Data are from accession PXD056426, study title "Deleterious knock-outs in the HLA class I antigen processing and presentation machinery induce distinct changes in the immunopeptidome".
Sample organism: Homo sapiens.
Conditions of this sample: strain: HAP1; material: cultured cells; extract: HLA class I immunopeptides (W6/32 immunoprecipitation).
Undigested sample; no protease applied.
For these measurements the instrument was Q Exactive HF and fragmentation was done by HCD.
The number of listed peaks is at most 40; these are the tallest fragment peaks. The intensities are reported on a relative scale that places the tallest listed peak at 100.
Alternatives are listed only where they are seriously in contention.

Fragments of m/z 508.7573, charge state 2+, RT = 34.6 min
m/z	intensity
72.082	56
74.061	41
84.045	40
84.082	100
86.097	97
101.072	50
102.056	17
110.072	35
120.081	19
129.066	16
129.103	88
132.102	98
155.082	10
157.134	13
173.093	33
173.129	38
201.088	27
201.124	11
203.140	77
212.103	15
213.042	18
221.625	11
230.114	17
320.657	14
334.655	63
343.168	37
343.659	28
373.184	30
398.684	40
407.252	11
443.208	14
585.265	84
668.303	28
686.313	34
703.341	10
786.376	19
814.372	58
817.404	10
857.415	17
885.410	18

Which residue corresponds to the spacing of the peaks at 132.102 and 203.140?
The spacing of 71.038 matches alanine (A), whose residue mass is 71.037.

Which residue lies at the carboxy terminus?
L/I = leucine or isoleucine.

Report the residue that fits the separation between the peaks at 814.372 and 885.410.
The gap equals 71.038 and corresponds to alanine (A), which has a residue mass of 71.037.

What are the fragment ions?
132.102 [y1]; 203.140 [y2]; 373.184 [b3]; 585.265 [b5]; 686.313 [b6]; 343.659 [b6(2+)]; 814.372 [b7]; 885.410 [b8]; 443.208 [b8(2+)]; 668.303 [b6-18]; 334.655 [b6-18(2+)]; 398.684 [b7-18(2+)]; 786.376 [a7]; 857.415 [a8]; 212.103 [int. TQ-18]; 230.114 [int. TQ]; 74.061 [Imm-T]; 84.045 [Imm-E-18]; 86.097 [Imm-L/I]; 101.072 [Imm-Q]; 102.056 [Imm-E]

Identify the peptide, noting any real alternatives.
RESPDTQAL [almost certain]